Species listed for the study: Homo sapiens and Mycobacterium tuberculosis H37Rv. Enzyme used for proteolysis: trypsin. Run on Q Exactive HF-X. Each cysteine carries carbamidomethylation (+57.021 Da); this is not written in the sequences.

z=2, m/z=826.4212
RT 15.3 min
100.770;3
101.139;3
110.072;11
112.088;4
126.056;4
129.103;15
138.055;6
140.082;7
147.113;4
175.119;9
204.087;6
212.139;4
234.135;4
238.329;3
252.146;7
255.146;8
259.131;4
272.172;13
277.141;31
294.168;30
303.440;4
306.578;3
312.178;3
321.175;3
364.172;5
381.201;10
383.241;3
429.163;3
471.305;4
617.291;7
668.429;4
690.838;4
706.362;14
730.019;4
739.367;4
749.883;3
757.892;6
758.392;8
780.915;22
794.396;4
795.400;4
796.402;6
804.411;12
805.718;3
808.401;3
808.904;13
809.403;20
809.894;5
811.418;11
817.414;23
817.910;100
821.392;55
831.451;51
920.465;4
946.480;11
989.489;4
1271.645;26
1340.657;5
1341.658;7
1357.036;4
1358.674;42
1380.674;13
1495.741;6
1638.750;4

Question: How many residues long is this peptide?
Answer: Residues: 14.

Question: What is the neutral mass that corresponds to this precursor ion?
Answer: 1650.828 Da; that is (m/z − 1.00728) times 2.

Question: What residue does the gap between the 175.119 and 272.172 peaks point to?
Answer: Peak-to-peak difference 97.053; matches proline (P), residue mass 97.053.

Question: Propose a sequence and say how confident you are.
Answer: HRSPVEDVCTAKPR
Confidence: very high

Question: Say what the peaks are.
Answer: 110.072 (immonium H); 112.088 (immonium R-NH3); 175.119 (y1); 255.146 (y2-NH3); 272.172 (y2); 277.141 (b2-NH3); 294.168 (b2); 364.172 (b3-NH3); 381.201 (b3); 383.241 (y3-NH3); 471.305 (y4); 690.838 (b12++); 706.362 (b6); 739.367 (b13++); 757.892 (y13++); 758.392 (y13++ M+1); 817.414 (p-H2O++); 817.910 (p-NH3++); 821.392 (b7); 831.451 (y7); 920.465 (b8); 946.480 (y8); 1271.645 (y11); 1340.657 (y12-H2O); 1341.658 (y12-NH3); 1358.674 (y12); 1380.674 (b12)

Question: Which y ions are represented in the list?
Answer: y1, y2, y4, y7, y8, y11, y12 and y13.

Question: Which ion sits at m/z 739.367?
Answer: The peak at m/z 739.367 is b13++: the first 13 residues (HRSPVEDVCTAKP), charge 2+.